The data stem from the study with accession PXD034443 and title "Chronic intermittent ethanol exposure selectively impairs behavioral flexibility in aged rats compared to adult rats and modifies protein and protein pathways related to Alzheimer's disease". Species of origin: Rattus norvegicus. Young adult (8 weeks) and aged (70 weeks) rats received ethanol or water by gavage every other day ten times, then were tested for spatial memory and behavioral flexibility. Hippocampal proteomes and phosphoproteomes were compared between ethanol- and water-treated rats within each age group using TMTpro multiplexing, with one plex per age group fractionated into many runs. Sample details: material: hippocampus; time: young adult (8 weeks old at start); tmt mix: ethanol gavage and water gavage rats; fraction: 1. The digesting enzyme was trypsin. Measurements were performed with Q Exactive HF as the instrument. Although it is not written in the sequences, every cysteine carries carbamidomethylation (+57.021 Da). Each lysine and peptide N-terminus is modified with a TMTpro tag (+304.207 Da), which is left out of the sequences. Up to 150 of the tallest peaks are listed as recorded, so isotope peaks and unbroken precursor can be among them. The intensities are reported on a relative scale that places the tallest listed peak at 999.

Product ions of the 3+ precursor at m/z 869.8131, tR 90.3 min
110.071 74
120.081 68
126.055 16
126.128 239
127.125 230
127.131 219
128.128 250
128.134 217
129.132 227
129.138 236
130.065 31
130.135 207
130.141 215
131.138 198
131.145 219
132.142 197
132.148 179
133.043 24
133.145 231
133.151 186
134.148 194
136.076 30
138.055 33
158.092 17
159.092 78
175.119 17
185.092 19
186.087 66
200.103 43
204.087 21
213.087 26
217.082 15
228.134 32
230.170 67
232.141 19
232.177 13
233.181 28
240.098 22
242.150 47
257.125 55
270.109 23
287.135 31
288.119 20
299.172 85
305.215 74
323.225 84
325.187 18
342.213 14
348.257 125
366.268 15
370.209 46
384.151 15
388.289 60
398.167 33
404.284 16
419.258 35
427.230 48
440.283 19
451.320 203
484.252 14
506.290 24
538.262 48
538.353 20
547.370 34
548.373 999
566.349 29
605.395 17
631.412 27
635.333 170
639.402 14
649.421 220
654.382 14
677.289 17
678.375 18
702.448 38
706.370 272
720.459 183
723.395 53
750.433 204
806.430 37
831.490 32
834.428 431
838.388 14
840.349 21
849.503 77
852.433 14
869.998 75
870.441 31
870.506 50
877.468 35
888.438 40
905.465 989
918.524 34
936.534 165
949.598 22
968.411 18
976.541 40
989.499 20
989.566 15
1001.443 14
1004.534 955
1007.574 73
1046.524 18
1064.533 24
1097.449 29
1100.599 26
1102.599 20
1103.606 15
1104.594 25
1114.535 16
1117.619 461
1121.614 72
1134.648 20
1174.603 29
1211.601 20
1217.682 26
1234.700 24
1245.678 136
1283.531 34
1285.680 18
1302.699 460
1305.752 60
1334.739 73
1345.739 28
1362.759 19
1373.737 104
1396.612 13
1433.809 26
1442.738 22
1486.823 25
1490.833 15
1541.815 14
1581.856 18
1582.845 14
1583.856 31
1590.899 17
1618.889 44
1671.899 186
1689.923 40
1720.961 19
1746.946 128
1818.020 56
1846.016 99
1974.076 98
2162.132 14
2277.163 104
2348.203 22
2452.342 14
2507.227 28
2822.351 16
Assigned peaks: y1 +K = 451.320, y2 +P = 548.373, y3 +T = 649.421, y4 +A = 720.459, y5 +E = 849.503, y6 +S = 936.534, y7 +A = 1007.574, y8 +N = 1121.614, y9 +L = 1234.700, y11 +GA = 1362.759, b1 +N = 419.258, b2 +S = 506.290, b3 +E = 635.333, b4 +A = 706.370, b5 +Q = 834.428, b6 +A = 905.465, b7 +V = 1004.534, b8 +I = 1117.619, b9 +Q = 1245.678, b10 +G = 1302.699, b11 +A = 1373.737, b12 +L = 1486.823, b14 +NA = 1671.899, y3-H2O = 631.412, y4-H2O = 702.448, y5-H2O = 831.490, y6-H2O = 918.524, y7-H2O = 989.566, y8-NH3 = 1104.594, y9-NH3 = 1217.682, y11-NH3 = 1345.739, b6-NH3 = 888.438, b8-NH3 = 1100.599, b10-NH3 = 1285.680, a4 = 678.375, a5 = 806.430, a6 = 877.468, a7 = 976.541, internal QG-CO = 158.092, internal QG = 186.087, internal AQ = 200.103, internal SE = 217.082, internal LN = 228.134, internal IQ = 242.150, internal QGA = 257.125, internal SEA-H2O = 270.109, internal SEA = 288.119, internal QAV = 299.172, internal AQAV = 370.209, tag ion = 305.215, reporter ion = 126.128, reporter ion = 127.125, reporter ion = 127.131, reporter ion = 128.128, reporter ion = 128.134, reporter ion = 129.132, reporter ion = 129.138, reporter ion = 130.135, reporter ion = 130.141, reporter ion = 131.138, reporter ion = 131.145, reporter ion = 132.142, reporter ion = 132.148, reporter ion = 133.145, reporter ion = 133.151, reporter ion = 134.148
Likeliest peptide: NSEAQAVIQGALNASEATPK [confident, 99%]
Chemical formula: C99[13C]14H189N27[15N]4O38
Theoretical neutral mass: 2606.4161 Da
Precursor error: +0.5 ppm
Explained intensity: 78%
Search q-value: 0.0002
Measured neutral mass: 2606.417 Da
Order not fixed by the main ion series: none